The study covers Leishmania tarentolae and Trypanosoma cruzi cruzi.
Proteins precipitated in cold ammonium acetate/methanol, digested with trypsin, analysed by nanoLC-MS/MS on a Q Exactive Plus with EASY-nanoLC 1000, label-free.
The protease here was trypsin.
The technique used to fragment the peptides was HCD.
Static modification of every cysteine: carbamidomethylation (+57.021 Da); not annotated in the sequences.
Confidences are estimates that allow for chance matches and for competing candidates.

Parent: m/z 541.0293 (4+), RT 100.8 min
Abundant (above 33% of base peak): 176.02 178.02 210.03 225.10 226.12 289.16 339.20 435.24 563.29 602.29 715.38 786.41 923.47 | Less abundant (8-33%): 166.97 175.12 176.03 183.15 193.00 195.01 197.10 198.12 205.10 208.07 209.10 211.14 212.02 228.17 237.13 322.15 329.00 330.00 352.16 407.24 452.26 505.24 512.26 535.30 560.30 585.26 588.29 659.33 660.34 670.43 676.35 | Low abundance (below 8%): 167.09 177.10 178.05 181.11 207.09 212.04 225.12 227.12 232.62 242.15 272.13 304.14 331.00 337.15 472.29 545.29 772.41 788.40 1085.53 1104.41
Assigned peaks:
y1	175.12
y2	289.16
y4	505.24
y5	602.29
y6	715.38
y7	786.41
y8	923.47
b2	225.10
b3	322.15
b4	435.24
b5	563.29
b6	660.34
b7	788.40
y2-NH3	272.13
y5-NH3	585.26
b2-H2O	207.09
b3-H2O	304.14
b5-H2O	545.29
a2	197.10
a4	407.24
a5	535.30
int(FG-CO)	177.10
int(HA-CO)	181.11
int(PL-CO)	183.15
int(QP-CO)	198.12
int(FG)	205.10
int(HA)	209.10
int(PL)	211.14
int(QP)	226.12
int(VH)	237.13
int(LQ)	242.15
int(PLQ)	339.20
int(FGF)	352.16
int(PQFGFV)	676.35
Top hit: SHPLQPQFGFVHALPTDNR
Confidence: 99%
Mods: none; Elemental formula: C98H145N29O27; Calculated mass: 2160.0865 Da; Share of listed intensity explained: 66%; Bond coverage: 13 of 18; Source protein: Uncharacterized protein (LtaPh_3662100, A0A640KXH3); Taxon: Leishmania tarentolae